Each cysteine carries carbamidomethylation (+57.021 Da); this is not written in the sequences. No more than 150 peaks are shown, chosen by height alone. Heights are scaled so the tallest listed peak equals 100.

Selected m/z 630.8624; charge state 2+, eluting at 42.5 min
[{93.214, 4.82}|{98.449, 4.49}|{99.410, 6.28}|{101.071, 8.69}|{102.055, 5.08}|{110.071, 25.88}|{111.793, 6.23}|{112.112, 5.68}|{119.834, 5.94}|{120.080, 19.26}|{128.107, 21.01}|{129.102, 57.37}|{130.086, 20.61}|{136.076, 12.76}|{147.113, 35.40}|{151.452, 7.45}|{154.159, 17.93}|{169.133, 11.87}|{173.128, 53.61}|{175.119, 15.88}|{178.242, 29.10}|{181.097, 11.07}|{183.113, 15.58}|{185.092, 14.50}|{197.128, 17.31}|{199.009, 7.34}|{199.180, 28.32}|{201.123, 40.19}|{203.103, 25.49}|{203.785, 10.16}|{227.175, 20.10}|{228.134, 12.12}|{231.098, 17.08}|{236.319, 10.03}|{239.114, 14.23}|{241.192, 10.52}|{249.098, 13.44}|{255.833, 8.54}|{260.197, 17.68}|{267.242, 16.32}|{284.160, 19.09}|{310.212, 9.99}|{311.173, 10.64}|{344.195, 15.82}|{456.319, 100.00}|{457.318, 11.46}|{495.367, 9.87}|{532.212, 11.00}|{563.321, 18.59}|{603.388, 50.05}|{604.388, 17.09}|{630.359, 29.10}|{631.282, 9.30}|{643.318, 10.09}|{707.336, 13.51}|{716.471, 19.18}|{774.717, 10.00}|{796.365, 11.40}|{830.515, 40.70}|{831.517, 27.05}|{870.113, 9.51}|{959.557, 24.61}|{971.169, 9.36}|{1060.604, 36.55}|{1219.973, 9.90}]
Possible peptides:
- VTTENIFPVIK, probability 99%
PTMs: none; Precursor mass error: -1.8 ppm; Backbone bonds with an ion: 8 of 10; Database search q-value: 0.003; Specificity: one end was not made by the enzyme
Fragment matches:
147.11	y1
260.20	y2
456.32	y4
603.39	y5
716.47	y6
830.52	y7
959.56	y8
1060.60	y9
201.12	b2
129.10	y1-H2O
130.09	y1-NH3
183.11	b2-H2O
284.16	b3-H2O
173.13	a2
169.13	internal PV-CO
185.09	internal TT-H2O
197.13	internal PV
203.10	internal TT
228.13	internal NI
231.10	internal TE
310.21	internal PVI
344.20	internal FPV
102.06	immonium E
120.08	immonium F
457.32	y4 iso1
604.39	y5 iso1
831.52	y7 iso1

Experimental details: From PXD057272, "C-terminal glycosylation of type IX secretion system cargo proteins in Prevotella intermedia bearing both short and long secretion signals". The sample comes from Prevotella intermedia ATCC 25611 = DSM 20706. Experimental condition: strain: ATCC 25611; medium: brain-heart infusion and tryptic soy broth with hemin, vitamin K and cysteine; time: 24 h growth. The protein sample was treated with trypsin for digestion. The data come from Orbitrap Fusion Lumos.